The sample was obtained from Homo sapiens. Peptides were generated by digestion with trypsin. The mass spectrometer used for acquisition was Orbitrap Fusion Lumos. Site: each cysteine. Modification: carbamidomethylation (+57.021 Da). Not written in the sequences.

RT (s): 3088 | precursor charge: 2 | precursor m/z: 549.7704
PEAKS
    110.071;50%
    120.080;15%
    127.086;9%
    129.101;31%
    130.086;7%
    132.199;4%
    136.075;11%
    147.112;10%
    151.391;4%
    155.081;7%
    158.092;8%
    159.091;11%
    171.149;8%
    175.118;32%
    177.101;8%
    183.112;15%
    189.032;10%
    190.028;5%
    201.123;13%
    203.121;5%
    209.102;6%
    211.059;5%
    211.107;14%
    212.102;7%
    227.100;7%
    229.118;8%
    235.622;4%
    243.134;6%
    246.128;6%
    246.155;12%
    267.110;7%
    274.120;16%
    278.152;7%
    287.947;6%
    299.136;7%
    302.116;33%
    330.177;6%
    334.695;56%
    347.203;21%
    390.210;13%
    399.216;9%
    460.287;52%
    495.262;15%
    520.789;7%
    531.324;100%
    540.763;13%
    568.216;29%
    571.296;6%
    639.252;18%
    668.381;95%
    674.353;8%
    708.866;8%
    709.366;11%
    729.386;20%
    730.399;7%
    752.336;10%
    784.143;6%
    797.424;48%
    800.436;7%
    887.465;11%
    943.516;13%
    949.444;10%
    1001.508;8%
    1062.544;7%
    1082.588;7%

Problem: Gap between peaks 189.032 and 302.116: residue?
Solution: Taking the difference yields 113.084, in agreement with leucine or isoleucine (L/I), residue mass 113.084.

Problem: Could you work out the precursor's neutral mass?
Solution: Subtract 1.00728 from the m/z and multiply the result by 2: 1097.526 Da.

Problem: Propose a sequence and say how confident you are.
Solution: [+27.9949]-CLEHALTAR (prob. 0.90)

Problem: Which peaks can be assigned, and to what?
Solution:
ion	m/z
immonium H	110.071
y1-17	158.092
y1	175.118
b1	189.032
int. HA	209.102
int. LE	243.134
y2	246.155
int. EH	267.110
a2	274.120
b2	302.116
y3-17	330.177
y6^2	334.695
y3	347.203
y7-18^2	390.210
y7^2	399.216
y4	460.287
y5	531.324
p-18^2	540.763
b4	568.216
b5	639.252
y6	668.381
b6	752.336
y7	797.424

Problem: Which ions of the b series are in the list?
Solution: b1, b2, b4, b5 and b6.

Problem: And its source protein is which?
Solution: Retinol dehydrogenase 5 (RDH5, Q92781), residues 267 to 275.